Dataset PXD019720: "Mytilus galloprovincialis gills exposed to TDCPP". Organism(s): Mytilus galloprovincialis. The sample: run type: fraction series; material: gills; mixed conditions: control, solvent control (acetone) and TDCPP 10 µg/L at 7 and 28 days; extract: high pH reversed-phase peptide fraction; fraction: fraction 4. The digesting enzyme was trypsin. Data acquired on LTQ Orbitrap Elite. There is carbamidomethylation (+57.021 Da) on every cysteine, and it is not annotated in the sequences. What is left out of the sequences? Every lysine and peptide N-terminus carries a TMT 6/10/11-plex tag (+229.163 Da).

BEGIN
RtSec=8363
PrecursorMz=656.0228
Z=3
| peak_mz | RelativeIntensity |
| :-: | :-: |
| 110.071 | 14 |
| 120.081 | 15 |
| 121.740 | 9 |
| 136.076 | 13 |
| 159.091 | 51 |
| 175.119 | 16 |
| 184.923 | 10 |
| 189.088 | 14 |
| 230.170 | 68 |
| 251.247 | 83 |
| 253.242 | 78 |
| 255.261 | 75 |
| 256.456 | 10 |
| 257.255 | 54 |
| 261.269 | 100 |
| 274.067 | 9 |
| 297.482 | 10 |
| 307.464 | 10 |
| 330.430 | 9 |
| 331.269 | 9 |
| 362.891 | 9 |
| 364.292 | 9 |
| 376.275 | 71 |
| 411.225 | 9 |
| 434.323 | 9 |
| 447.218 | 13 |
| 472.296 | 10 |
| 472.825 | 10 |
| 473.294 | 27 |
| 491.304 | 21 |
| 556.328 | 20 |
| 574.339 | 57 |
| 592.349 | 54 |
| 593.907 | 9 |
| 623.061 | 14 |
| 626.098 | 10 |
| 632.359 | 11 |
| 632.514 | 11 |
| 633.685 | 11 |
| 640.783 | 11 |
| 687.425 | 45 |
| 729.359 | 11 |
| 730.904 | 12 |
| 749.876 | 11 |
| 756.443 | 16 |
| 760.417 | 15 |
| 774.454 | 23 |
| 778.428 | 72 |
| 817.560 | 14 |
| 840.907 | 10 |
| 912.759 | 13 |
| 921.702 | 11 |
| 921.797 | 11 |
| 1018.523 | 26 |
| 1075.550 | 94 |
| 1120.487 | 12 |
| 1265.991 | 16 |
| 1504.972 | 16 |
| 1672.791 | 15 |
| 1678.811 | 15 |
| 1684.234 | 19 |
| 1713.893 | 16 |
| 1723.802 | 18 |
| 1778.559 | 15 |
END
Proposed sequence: ATATLSEDGIWTDK
Match confidence: 0.99
Modifications: only the fixed ones | Chemical formula: C81[13C]8H142N18[15N]2O29 | Monoisotopic mass: 1965.0461 Da | Matched intensity: 42% | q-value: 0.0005
Assigned peaks:
* 376.28 = y1
* 491.30 = y2
* 592.35 = y3
* 778.43 = y4
* 473.29 = b3
* 574.34 = b4
* 687.43 = b5
* 774.45 = b6
* 1018.52 = b8
* 1075.55 = b9
* 760.42 = y4-H2O
* 556.33 = b4-H2O
* 756.44 = b6-H2O
* 159.09 = immonium W
* 230.17 = cleaved tag